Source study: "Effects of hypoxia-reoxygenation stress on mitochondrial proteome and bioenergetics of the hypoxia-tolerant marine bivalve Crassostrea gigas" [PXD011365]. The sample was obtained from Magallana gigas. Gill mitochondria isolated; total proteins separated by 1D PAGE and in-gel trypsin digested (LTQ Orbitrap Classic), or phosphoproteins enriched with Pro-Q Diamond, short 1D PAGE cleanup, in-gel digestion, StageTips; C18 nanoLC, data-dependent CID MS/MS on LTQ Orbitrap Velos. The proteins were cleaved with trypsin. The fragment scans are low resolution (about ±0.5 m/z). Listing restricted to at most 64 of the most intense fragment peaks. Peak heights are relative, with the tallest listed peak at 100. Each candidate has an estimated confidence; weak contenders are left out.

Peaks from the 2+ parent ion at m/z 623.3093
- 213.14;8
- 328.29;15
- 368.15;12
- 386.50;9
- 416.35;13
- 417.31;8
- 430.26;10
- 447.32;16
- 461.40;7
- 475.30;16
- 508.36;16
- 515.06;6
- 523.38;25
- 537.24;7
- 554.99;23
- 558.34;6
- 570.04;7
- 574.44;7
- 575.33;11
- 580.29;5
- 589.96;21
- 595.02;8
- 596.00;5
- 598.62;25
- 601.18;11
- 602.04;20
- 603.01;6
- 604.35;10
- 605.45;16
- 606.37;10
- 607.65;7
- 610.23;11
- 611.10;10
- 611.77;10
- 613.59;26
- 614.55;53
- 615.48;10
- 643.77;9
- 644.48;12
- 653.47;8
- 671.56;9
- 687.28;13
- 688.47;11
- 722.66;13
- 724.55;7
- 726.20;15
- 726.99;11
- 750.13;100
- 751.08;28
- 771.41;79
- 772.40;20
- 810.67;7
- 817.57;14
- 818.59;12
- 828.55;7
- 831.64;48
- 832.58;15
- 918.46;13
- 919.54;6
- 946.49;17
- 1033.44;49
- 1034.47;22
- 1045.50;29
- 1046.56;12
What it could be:
- LVDFPEEGSPR	90%
Mods: none | Precursor mass error: +0.3 ppm | Explained intensity: 30% | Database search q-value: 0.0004
Labelled peaks:
- 213.14;8 "b2+"
- 328.29;15 "b3+"
- 368.15;12 "unassigned"
- 386.50;9 "y7++"
- 416.35;13 "y4+"
- 417.31;8 "unassigned"
- 430.26;10 "unassigned"
- 447.32;16 "a4+"
- 461.40;7 "unassigned"
- 475.30;16 "b4+"
- 508.36;16 "unassigned"
- 515.06;6 "unassigned"
- 523.38;25 "unassigned"
- 537.24;7 "unassigned"
- 554.99;23 "unassigned"
- 558.34;6 "unassigned"
- 570.04;7 "unassigned"
- 574.44;7 "unassigned"
- 575.33;11 "unassigned"
- 580.29;5 "unassigned"
- 589.96;21 "unassigned"
- 595.02;8 "unassigned"
- 596.00;5 "unassigned"
- 598.62;25 "unassigned"
- 601.18;11 "unassigned"
- 602.04;20 "unassigned"
- 603.01;6 "unassigned"
- 604.35;10 "unassigned"
- 605.45;16 "unassigned"
- 606.37;10 "unassigned"
- 607.65;7 "unassigned"
- 610.23;11 "unassigned"
- 611.10;10 "unassigned"
- 611.77;10 "unassigned"
- 613.59;26 "unassigned"
- 614.55;53 "prec-H2O++"
- 615.48;10 "unassigned"
- 643.77;9 "unassigned"
- 644.48;12 "unassigned"
- 653.47;8 "unassigned"
- 671.56;9 "unassigned"
- 687.28;13 "unassigned"
- 688.47;11 "unassigned"
- 722.66;13 "unassigned"
- 724.55;7 "unassigned"
- 726.20;15 "unassigned"
- 726.99;11 "unassigned"
- 750.13;100 "unassigned"
- 751.08;28 "unassigned"
- 771.41;79 "y7+"
- 772.40;20 "y7+ 13C"
- 810.67;7 "unassigned"
- 817.57;14 "unassigned"
- 818.59;12 "unassigned"
- 828.55;7 "unassigned"
- 831.64;48 "unassigned"
- 832.58;15 "unassigned"
- 918.46;13 "y8+"
- 919.54;6 "y8+ 13C"
- 946.49;17 "unassigned"
- 1033.44;49 "y9+"
- 1034.47;22 "y9+ 13C"
- 1045.50;29 "unassigned"
- 1046.56;12 "unassigned"